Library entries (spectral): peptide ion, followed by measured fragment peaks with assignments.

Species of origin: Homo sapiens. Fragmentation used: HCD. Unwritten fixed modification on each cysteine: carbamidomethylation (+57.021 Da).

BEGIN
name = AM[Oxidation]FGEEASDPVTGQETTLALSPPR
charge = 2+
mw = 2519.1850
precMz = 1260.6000
mass/charge  RA           Ion
--------------------------------------
138.054      0.04
202.053      0.05
219.079      0.11         b2
334.137      0.04         int FGE
366.147      0.08         b3
369.223      0.45         y3
456.254      0.31         y4
463.179      0.08         int FGEE
488.215      0.04         b5-CH4SO
524.219      0.04         a5
534.222      0.07
552.211      0.10         b5
569.336      0.11         y5
617.250      0.04         b6-CH4SO
640.375      0.15         y6
681.253      0.16         b6
688.299      0.05
736.279      0.09
752.289      0.12         b7
753.461      0.07         y7
783.922      0.05         y15++
839.322      0.03         b8
854.514      0.07         y8
890.350      0.05         b9-CH4SO
946.872      0.04
954.356      0.18         b9
955.348      0.03
955.547      0.10         y9
1084.591     0.10         y10
1150.471     0.08         b11
1151.448     0.04
1212.647     0.05         y11
1269.672     0.30         y12
1370.723     0.38         y13
1566.840     1.00         y15
1681.866     0.24         y16
1768.907     0.34         y17
1839.933     0.20         y18
1968.958     0.12         y19
1969.985     0.06
END
Est. probability: 99%

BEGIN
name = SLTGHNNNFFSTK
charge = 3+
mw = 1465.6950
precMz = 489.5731
mass/charge  RA           Ion
--------------------------------------
110.072      0.14         immonium H
120.081      0.15         immonium F
128.107      0.05
129.103      0.09         y1-H2O
130.087      0.06         y1-NH3
147.113      0.09         y1
173.129      1.00         a2
195.088      0.04         int GH
201.124      0.10         b2
230.150      0.04         y2-H2O
234.099      0.03
248.161      0.10         y2
252.109      0.04         int HN
278.125      0.05         int TGH-H2O
282.145      0.04
296.135      0.06         int TGH
317.183      0.02         y3-H2O
335.193      0.17         y3
410.180      0.03         int TGHN
464.252      0.02         y4-H2O
482.262      0.15         y4
524.222      0.02
546.252      0.04         y9-NH3++
554.763      0.12         y9++
565.755      0.02
583.275      0.03         y10++
616.777      0.02
621.242      0.02
624.791      0.02         y11-H2O++
625.289      0.05         y11-NH3++
629.331      0.06         y5
630.348      0.02
633.797      0.07         y11++
638.266      0.03
743.374      0.03         y6
768.311      0.02
785.333      0.02
857.416      0.05         y7
954.436      0.04         y8-NH3
971.459      0.11         y8
END
Est. probability: 99%

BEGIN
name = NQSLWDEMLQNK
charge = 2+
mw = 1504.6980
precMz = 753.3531
mass/charge  RA           Ion
--------------------------------------
115.050      0.05
120.081      0.13
129.102      0.16         y1-H2O
132.077      0.47
136.075      0.11
147.113      0.09         y1
159.091      0.10         immonium W
184.072      0.06
198.087      0.05
209.056      0.15
226.082      0.52         b2-NH3
226.115      0.07
243.108      0.97         b2
261.155      0.29         y2
295.103      0.18
296.084      0.06
312.129      0.57         b3-H2O
313.114      0.08         b3-NH3
330.140      0.25         b3
339.165      0.06
371.202      0.15         y3-H2O
372.186      0.18         y3-NH3
389.214      0.22         y3
408.187      0.12
425.213      0.30         b4-H2O
489.199      0.05         int DEML
502.297      0.26         y4
629.303      0.05         b5
633.339      0.21         y5
701.325      0.05
744.363      0.05
762.388      0.22         y6
790.104      0.05
790.429      0.05
877.406      0.56         y7
1046.461     0.05         y8-NH3
1063.485     1.00         y8
1176.567     0.33         y9
1246.595     0.06
1263.603     0.73         y10
END
Est. probability: 99%

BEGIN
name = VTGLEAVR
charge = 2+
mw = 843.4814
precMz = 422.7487
mass/charge  RA           Ion
--------------------------------------
111.092      0.02
128.108      0.26
129.102      0.03
138.092      0.05
143.118      0.03         int GL-CO
155.118      0.03
159.077      0.02         int TG
171.113      0.02         int GL
173.129      0.37         a2
175.120      0.06         y1
183.114      0.04         b2-H2O
201.124      0.26         b2
225.124      0.02
240.135      0.09         b3-H2O
244.166      0.01
258.145      0.03         b3
272.162      0.03         int TGL
274.188      0.02         y2
343.234      0.03
345.225      0.13         y3
474.268      0.26         y4
486.304      0.03
487.308      0.03
587.353      0.10         y5
600.394      0.04
644.374      1.00         y6
727.417      0.01         y7-H2O
745.422      0.32         y7
755.409      0.07
END
Est. probability: 99%